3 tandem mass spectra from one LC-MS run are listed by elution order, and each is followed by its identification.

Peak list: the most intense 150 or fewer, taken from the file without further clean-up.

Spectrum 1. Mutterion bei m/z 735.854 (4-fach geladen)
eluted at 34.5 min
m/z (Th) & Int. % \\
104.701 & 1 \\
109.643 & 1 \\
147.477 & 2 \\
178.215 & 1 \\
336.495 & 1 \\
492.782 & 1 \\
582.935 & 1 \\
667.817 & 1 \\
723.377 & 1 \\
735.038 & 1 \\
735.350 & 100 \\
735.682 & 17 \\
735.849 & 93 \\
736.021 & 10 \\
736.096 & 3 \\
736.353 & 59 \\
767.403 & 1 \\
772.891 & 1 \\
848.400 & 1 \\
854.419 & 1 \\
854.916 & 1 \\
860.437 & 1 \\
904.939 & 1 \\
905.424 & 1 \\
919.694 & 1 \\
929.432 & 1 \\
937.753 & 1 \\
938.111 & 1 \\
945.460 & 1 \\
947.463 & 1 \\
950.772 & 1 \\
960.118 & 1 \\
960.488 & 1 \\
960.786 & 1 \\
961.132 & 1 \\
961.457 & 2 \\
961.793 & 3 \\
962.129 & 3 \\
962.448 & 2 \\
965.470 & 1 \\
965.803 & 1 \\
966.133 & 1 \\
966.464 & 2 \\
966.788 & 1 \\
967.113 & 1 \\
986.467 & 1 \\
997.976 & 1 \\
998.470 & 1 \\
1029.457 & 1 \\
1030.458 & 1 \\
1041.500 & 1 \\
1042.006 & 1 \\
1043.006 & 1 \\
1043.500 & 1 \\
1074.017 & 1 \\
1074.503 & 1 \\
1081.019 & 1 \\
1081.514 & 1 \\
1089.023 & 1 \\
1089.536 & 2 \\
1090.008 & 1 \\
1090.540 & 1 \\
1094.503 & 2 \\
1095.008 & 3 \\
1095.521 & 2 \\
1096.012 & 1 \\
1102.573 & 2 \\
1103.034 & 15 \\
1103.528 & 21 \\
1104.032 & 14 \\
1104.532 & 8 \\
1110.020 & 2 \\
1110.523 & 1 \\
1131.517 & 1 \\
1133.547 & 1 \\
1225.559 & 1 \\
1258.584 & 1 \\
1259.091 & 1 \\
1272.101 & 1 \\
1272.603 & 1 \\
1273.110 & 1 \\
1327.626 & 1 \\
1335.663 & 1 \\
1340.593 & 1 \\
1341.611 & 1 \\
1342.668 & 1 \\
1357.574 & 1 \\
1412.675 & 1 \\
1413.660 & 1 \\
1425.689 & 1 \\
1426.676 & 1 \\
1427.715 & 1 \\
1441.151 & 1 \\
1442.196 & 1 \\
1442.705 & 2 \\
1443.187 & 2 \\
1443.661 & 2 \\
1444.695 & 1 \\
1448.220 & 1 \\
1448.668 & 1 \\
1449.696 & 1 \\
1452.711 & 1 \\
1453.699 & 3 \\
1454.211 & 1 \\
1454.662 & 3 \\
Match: SGPGVPPNHSEGTLPYSYNLC[+57.0215]IASHSAK (probable)
Theoretical neutral mass: 2939.3872 Da
Neutral mass: 2939.387 Da
Fragment matches: 667.817 -> z(12) 2+; 723.377 -> c(8); 854.419 -> z(15) 2+; 854.916 -> z(15) 2+ M+1; 860.437 -> c(9); 904.939 -> z(16) 2+; 929.432 -> c(18) 2+; 947.463 -> c(10); 986.467 -> c(19) 2+; 997.976 -> z(18) 2+; 998.470 -> z(18) 2+ M+1; 1041.500 -> z(19) 2+; 1042.006 -> z(19) 2+ M+1; 1043.006 -> c(20) 2+; 1043.500 -> c(20) 2+ M+1; 1110.020 -> z(20) 2+; 1110.523 -> z(20) 2+ M+1; 1133.547 -> c(12); 1258.584 -> c(24) 2+; 1259.091 -> c(24) 2+ M+1

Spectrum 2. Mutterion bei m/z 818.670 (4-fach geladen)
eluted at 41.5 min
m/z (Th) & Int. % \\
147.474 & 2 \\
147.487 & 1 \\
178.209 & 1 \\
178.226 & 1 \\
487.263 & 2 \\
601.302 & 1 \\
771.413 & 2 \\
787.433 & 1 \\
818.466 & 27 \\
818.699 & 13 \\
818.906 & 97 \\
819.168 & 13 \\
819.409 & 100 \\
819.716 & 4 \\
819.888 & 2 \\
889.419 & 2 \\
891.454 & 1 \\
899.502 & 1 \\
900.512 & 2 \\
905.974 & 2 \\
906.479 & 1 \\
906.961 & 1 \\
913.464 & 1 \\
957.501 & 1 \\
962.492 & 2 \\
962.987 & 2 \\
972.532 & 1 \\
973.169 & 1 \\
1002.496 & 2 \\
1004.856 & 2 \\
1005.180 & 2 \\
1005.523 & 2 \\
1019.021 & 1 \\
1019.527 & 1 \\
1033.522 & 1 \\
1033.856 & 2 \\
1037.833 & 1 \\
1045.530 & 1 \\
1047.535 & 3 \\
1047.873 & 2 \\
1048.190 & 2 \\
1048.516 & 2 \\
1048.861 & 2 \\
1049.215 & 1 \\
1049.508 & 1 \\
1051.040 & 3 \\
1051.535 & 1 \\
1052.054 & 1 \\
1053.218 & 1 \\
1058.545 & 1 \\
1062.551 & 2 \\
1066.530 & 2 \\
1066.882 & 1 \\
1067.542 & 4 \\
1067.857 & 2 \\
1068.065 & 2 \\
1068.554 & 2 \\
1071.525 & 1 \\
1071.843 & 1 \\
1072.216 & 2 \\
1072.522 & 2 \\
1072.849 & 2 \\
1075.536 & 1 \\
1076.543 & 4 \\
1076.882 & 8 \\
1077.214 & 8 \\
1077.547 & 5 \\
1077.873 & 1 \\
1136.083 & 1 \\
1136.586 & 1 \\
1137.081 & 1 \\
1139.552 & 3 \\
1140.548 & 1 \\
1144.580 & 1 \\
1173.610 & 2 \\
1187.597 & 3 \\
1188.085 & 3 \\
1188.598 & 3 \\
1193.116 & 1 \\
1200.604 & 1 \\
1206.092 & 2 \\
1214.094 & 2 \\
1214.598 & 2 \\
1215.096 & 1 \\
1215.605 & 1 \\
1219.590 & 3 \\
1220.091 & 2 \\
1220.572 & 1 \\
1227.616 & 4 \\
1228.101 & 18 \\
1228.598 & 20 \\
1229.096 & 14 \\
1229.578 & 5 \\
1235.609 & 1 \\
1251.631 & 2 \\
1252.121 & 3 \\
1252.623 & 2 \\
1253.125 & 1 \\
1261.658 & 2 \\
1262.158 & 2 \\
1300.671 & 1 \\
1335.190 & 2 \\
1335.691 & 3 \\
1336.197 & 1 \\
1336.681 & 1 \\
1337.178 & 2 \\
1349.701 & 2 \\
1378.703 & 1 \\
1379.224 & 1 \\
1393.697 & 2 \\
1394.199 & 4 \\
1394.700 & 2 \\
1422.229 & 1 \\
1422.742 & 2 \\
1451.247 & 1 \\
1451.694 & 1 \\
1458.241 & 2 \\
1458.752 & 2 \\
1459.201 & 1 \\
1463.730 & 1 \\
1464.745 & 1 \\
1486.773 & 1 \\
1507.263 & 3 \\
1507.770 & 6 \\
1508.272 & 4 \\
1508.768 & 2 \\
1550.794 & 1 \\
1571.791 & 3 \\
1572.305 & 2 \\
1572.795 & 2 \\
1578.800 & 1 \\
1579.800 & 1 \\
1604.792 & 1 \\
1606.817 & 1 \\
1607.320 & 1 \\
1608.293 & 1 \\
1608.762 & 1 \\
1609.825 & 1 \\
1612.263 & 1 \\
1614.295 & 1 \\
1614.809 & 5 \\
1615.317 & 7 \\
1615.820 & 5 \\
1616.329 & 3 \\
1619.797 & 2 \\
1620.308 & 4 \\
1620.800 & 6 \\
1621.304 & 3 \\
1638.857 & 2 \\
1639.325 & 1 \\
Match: DQLGSSFHLHLPEPHIFQSEGKIGNQVEK (confident)
Theoretical neutral mass: 3270.6422 Da
Neutral mass: 3270.651 Da
Fragment matches: 487.263 -> z(4); 601.302 -> z(5); 771.413 -> z(7); 787.433 -> y(7); 889.419 -> c(8); 891.454 -> c(24) 3+; 899.502 -> z(8); 900.512 -> z(8)+H; 913.464 -> c(16) 2+; 962.492 -> z(17) 2+; 962.987 -> z(17) 2+ M+1; 1002.496 -> c(9); 1004.856 -> z(27) 3+; 1047.535 -> z(28) 3+; 1047.873 -> z(28) 3+ M+1; 1048.190 -> c(28) 3+; 1048.516 -> c(28) 3+ M+1; 1051.040 -> c(18) 2+; 1051.535 -> c(18) 2+ M+1; 1067.542 -> z(19) 2+; 1136.083 -> z(20) 2+; 1136.586 -> z(20) 2+ M+1; 1137.081 -> z(20) 2+ M+2; 1139.552 -> c(10); 1140.548 -> c(10) M+1; 1173.610 -> z(11)+H; 1187.597 -> c(21) 2+; 1251.631 -> c(22) 2+; 1300.671 -> z(12); 1349.701 -> c(12); 1393.697 -> c(25) 2+; 1394.199 -> c(25) 2+ M+1; 1394.700 -> c(25) 2+ M+2; 1507.263 -> c(27) 2+; 1507.770 -> c(27) 2+ M+1; 1508.272 -> c(27) 2+ M+2; 1508.768 -> c(27) 2+ M+3; 1571.791 -> c(28) 2+; 1572.305 -> c(28) 2+ M+1; 1572.795 -> c(28) 2+ M+2

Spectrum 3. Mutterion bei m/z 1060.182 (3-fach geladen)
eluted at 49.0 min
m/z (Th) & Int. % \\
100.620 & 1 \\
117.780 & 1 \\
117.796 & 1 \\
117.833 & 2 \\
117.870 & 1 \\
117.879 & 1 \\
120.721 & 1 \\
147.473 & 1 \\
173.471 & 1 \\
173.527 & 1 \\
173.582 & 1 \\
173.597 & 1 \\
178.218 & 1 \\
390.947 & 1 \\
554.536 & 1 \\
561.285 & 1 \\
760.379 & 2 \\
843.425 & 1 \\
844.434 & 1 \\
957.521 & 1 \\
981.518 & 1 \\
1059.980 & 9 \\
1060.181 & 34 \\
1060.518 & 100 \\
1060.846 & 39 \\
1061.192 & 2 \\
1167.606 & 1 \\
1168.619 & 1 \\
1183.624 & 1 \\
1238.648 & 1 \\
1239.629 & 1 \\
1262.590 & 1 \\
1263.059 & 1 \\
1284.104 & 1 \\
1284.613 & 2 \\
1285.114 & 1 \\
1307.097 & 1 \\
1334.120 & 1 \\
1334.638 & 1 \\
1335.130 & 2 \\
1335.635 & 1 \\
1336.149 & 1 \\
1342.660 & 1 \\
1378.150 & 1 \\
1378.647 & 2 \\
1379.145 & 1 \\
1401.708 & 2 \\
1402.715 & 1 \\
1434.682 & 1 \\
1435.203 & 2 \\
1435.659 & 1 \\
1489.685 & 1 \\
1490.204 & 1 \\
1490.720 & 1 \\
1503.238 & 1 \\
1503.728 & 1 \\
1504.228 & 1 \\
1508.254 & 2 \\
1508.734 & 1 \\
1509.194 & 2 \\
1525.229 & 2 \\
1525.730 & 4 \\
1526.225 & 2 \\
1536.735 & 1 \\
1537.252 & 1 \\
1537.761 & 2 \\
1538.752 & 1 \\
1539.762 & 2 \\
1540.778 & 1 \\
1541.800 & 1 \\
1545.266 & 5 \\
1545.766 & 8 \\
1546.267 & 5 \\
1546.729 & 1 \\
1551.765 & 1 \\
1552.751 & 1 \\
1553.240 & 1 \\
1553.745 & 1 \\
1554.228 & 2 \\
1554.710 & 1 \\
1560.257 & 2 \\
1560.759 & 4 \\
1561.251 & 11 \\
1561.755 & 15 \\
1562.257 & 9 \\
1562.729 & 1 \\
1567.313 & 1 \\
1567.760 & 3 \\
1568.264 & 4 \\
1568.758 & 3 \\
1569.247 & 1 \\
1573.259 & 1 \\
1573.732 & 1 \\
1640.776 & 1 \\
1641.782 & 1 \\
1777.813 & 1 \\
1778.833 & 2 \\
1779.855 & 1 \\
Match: FFLSTLPASGEC[+57.0215]QWHYANPLVPSSSSPAK (probable)
Theoretical neutral mass: 3177.5230 Da
Neutral mass: 3177.524 Da
Fragment matches: 561.285 -> z(6)+H; 760.379 -> y(8); 843.425 -> z(9); 844.434 -> z(9) M+1; 957.521 -> z(10)+H; 1060.181 -> parent 3+; 1060.518 -> parent 3+ M+1; 1060.846 -> parent 3+ M+2; 1167.606 -> c(11); 1168.619 -> z(12)+H; 1183.624 -> y(12); 1238.648 -> z(13); 1284.104 -> z(24) 2+; 1334.638 -> z(25) 2+; 1335.130 -> z(25) 2+ M+1; 1335.635 -> z(25) 2+ M+2; 1378.150 -> z(26) 2+; 1378.647 -> z(26) 2+ M+1; 1379.145 -> z(26) 2+ M+2; 1401.708 -> z(14); 1402.715 -> z(14)+H; 1434.682 -> z(27) 2+; 1489.685 -> c(27) 2+; 1525.229 -> c(28) 2+; 1525.730 -> c(28) 2+ M+1; 1526.225 -> c(28) 2+ M+2; 1777.813 -> c(15)-H; 1778.833 -> c(15)

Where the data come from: Experimental condition: run type: standard; material: synthetic tryptic peptide pool. These are ETD spectra acquired on Orbitrap Fusion ETD. No biological sample was used; the peptides were synthesised.